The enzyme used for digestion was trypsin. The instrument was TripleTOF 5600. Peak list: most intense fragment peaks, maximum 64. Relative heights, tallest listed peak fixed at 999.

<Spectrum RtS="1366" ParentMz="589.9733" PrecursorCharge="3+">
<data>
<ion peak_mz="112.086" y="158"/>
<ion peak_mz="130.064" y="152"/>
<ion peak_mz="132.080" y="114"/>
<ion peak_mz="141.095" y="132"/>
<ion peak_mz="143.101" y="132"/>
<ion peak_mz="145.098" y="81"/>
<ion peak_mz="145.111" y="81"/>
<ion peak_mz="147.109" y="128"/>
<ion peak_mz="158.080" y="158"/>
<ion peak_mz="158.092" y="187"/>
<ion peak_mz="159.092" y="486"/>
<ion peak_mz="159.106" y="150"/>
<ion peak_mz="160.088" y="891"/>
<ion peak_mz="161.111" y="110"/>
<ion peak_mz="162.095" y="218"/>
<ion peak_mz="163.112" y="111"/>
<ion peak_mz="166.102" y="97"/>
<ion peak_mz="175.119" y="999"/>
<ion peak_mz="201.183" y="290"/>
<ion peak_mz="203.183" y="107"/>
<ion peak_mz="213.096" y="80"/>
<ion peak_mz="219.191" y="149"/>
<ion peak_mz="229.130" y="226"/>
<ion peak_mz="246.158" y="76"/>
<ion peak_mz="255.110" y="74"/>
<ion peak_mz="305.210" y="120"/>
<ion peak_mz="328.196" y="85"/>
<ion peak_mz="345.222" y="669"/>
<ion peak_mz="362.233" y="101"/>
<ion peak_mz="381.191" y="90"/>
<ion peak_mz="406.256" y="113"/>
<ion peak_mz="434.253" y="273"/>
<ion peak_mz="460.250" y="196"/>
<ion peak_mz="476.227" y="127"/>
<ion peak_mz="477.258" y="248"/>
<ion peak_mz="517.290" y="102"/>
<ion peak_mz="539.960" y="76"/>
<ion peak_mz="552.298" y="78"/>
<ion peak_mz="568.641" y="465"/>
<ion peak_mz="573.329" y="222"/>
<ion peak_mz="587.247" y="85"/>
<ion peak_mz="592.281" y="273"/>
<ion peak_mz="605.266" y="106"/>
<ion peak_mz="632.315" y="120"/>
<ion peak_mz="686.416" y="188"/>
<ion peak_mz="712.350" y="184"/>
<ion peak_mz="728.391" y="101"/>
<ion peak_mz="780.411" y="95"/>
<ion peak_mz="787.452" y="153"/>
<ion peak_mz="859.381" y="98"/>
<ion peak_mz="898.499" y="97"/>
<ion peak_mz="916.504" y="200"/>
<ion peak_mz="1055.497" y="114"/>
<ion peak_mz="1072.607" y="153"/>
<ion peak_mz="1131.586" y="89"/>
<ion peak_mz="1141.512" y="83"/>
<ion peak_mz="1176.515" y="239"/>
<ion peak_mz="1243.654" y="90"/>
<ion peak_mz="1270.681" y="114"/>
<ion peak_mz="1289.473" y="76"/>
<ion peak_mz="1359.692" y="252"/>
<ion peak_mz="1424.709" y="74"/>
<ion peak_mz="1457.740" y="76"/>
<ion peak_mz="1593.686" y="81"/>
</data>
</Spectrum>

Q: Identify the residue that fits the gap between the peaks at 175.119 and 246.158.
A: Gap: 71.039 | Match: alanine (A) | Residue mass: 71.037

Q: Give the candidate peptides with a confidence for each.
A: (itraq8)-EM(ox)DRETLIDVAR [firm]

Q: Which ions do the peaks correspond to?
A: y1 +R at 175.119, y2 +A at 246.158, y3 +V at 345.222, y4 +D at 460.250, y5 +I at 573.329, y6 +L at 686.416, y8 +ET at 916.504, y9 +R at 1072.607, b1 +(itraq8)-E at 434.253, b9(2+) at 712.350, y1-17 at 158.092, y2-17 at 229.130, y3-17 at 328.196, y8-18 at 898.499, b2-64 at 517.290, b3-64 at 632.315, b7-64 at 1131.586, b9-64 at 1359.692, a1 at 406.256, parent-64(3+) at 568.641, imm(R-17) at 112.086, cleaved tag at 305.210

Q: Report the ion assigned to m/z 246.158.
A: The peak at m/z 246.158 is assigned to y2, which represents the last 2 residues (AR), charge 1+.

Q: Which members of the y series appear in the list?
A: y1, y2, y3, y4, y5, y6, y8 and y9.

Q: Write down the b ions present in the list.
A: b1 and b9.

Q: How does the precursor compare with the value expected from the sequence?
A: With a calculated m/z of 589.9786, the error comes to -9.0 ppm.